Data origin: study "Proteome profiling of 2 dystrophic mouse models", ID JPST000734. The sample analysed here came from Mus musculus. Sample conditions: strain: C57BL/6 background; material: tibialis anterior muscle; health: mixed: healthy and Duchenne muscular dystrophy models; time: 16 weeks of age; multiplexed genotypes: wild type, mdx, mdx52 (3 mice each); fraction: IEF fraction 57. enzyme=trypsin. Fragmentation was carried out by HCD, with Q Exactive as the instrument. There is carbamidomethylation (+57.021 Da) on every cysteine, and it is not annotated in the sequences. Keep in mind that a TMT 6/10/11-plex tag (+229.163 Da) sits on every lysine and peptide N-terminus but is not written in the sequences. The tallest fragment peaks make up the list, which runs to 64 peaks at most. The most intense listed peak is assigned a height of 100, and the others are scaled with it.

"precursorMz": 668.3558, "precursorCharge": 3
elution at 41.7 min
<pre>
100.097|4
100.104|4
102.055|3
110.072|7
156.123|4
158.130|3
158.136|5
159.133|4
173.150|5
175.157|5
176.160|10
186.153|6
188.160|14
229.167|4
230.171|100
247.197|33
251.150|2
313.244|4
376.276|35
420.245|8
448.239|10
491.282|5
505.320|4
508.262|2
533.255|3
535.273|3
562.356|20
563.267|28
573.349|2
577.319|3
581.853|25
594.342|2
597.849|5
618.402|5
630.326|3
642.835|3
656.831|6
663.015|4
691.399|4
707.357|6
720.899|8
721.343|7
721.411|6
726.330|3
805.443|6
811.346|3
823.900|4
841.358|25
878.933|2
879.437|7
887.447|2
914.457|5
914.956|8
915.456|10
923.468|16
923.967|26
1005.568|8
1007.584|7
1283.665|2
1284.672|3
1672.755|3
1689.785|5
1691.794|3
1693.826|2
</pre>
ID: W[Dioxidation]DYDKNEWK
Probability correct: 90%
Elemental formula: C84[13C]12H138N17[15N]3O26
Bonds covered: 8 of 8
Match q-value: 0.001
Taxon: Mus musculus
Matched peaks:
<pre>
100.097|4 = n/a
100.104|4 = n/a
102.055|3 = imm. E
110.072|7 = n/a
156.123|4 = n/a
158.130|3 = n/a
158.136|5 = n/a
159.133|4 = n/a
173.150|5 = n/a
175.157|5 = n/a
176.160|10 = n/a
186.153|6 = n/a
188.160|14 = n/a
229.167|4 = n/a
230.171|100 = cleaved tag
247.197|33 = n/a
251.150|2 = n/a
313.244|4 = n/a
376.276|35 = y1
420.245|8 = a1
448.239|10 = b1
491.282|5 = n/a
505.320|4 = n/a
508.262|2 = n/a
533.255|3 = n/a
535.273|3 = a2
562.356|20 = y2
563.267|28 = b2
573.349|2 = n/a
577.319|3 = n/a
581.853|25 = y5^2
594.342|2 = n/a
597.849|5 = n/a
618.402|5 = n/a
630.326|3 = n/a
642.835|3 = n/a
656.831|6 = b6^2
663.015|4 = n/a
691.399|4 = y3
707.357|6 = n/a
720.899|8 = y7^2
721.343|7 = n/a
721.411|6 = n/a
726.330|3 = b3
805.443|6 = y4
811.346|3 = n/a
823.900|4 = n/a
841.358|25 = b4
878.933|2 = n/a
879.437|7 = n/a
887.447|2 = n/a
914.457|5 = n/a
914.956|8 = n/a
915.456|10 = n/a
923.468|16 = n/a
923.967|26 = n/a
1005.568|8 = n/a
1007.584|7 = n/a
1283.665|2 = n/a
1284.672|3 = n/a
1672.755|3 = n/a
1689.785|5 = n/a
1691.794|3 = n/a
1693.826|2 = n/a
</pre>